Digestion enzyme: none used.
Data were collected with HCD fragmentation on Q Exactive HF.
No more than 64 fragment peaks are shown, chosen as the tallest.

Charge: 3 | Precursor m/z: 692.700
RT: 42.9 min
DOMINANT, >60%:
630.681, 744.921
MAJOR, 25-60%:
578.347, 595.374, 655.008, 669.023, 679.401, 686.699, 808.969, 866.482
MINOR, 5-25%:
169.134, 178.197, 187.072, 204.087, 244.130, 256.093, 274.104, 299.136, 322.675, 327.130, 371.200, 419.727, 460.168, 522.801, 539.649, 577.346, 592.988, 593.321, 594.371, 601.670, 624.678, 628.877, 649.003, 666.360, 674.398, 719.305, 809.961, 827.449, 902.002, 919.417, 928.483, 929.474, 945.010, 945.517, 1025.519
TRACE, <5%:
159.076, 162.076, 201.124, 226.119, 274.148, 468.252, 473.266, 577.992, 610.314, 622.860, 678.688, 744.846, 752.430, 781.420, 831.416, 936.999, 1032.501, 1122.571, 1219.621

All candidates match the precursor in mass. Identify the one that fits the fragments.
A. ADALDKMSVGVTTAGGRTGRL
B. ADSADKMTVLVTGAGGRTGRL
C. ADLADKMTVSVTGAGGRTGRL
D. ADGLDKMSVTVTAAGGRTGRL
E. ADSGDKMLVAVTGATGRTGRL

Option B, ADSADKMTVLVTGAGGRTGRL. The b and y ion matches total 4 for A, 15 for B, 6 for C, 2 for D and 4 for E.

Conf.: 0.99
Assigned peaks:
mz,ion
945.517,y10
473.266,y10²⁺
522.801,y11²⁺
628.877,y13²⁺
679.401,y14²⁺
744.921,y15²⁺
808.969,y16²⁺
866.482,y17²⁺
902.002,y18²⁺
601.670,y18³⁺
630.681,y19³⁺
669.023,y20³⁺
187.072,b2
274.104,b3
460.168,b5
719.305,b7
919.417,b9
1032.501,b10
827.449,y9-NH3
936.999,y19-NH3²⁺
256.093,b3-H2O
327.130,b4-H2O
159.076,a2
686.699,precursor-H2O³⁺
201.124,int TV
244.130,int DK